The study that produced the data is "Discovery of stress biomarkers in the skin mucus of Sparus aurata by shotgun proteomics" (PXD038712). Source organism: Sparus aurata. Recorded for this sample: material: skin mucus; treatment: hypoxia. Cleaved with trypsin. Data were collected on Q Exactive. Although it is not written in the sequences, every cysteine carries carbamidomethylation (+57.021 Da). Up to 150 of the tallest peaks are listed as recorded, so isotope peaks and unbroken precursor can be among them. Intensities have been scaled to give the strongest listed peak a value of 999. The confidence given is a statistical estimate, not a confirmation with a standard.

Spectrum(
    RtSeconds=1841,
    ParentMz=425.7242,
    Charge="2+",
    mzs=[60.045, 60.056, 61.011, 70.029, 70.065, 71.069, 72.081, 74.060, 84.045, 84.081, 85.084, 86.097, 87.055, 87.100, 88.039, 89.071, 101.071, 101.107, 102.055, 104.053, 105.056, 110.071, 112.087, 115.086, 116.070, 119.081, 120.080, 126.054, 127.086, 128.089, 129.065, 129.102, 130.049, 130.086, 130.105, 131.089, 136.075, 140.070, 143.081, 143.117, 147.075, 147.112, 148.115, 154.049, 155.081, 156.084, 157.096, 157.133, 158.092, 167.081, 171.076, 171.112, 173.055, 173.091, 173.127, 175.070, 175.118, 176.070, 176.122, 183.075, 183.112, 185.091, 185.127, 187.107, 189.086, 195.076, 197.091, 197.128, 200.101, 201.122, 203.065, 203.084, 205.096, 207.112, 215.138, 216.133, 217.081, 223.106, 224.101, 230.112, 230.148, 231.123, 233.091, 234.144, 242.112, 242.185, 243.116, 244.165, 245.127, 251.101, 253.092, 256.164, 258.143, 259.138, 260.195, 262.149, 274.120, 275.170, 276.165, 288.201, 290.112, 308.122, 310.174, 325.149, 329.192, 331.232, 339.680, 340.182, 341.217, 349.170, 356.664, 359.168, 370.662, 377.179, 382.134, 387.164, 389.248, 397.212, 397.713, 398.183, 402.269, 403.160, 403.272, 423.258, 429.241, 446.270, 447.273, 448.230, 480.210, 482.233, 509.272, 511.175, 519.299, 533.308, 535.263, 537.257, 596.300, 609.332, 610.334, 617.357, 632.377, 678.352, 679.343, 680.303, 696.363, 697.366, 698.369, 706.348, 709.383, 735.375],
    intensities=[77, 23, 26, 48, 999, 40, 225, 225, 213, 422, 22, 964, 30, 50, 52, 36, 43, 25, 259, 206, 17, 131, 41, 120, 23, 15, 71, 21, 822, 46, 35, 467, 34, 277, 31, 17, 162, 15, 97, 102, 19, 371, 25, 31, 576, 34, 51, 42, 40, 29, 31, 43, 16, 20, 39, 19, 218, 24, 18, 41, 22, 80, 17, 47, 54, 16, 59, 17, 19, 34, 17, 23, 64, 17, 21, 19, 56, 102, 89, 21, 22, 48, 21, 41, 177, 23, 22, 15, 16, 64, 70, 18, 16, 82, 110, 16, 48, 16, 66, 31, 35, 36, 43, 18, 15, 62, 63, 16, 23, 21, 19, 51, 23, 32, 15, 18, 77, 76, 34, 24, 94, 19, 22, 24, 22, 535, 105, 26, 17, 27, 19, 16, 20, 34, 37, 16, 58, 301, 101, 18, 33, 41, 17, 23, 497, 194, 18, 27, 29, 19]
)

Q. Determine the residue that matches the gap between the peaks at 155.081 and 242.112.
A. The separation is 87.031, consistent with serine (S) at residue mass 87.032.

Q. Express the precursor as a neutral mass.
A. Taking the proton mass 1.00728 off the m/z and then multiplying by 2 gives 849.434 Da.

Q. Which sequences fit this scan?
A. GPSYGLTR (confidence 99%)

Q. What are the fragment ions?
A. 175.118 (y1); 276.165 (y2); 389.248 (y3); 446.270 (y4); 609.332 (y5); 696.363 (y6); 397.212 (y7^2); 155.081 (b2); 242.112 (b3); 158.092 (y1-NH3); 259.138 (y2-NH3); 429.241 (y4-NH3); 678.352 (y6-H2O); 679.343 (y6-NH3); 339.680 (y6-H2O^2); 224.101 (b3-H2O); 387.164 (b4-H2O); 127.086 (a2); 143.117 (internal GL-CO); 157.096 (internal PS-CO); 167.081 (internal PS-H2O); 171.112 (internal GL); 185.091 (internal PS); 197.128 (internal LT-H2O); 215.138 (internal LT); 223.106 (internal SY-CO); 233.091 (internal SY-H2O); 251.101 (internal SY); 290.112 (internal SYG-H2O); 308.122 (internal SYG); 60.045 (Imm-S); 70.065 (Imm-P); 74.060 (Imm-T); 86.097 (Imm-L/I); 112.087 (Imm-R-NH3); 136.075 (Imm-Y); 71.069 (Imm-P 13C); 87.100 (Imm-L/I 13C); 128.089 (a2 13C); 156.084 (b2 13C); 176.122 (y1 13C); 243.116 (b3 13C); 340.182 (y6-H2O^2 13C); 397.713 (y7^2 13C); 447.273 (y4 13C); 610.334 (y5 13C); 697.366 (y6 13C); 698.369 (y6 13C2)

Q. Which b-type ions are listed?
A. b2 and b3.

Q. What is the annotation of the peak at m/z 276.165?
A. It is y2 at m/z 276.165: the last 2 residues (TR), charge 1+.

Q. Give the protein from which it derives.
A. Transgelin (TAGLN, A0A671X4V3), residues 15 to 22 (not unique: other genes encoding it, 1).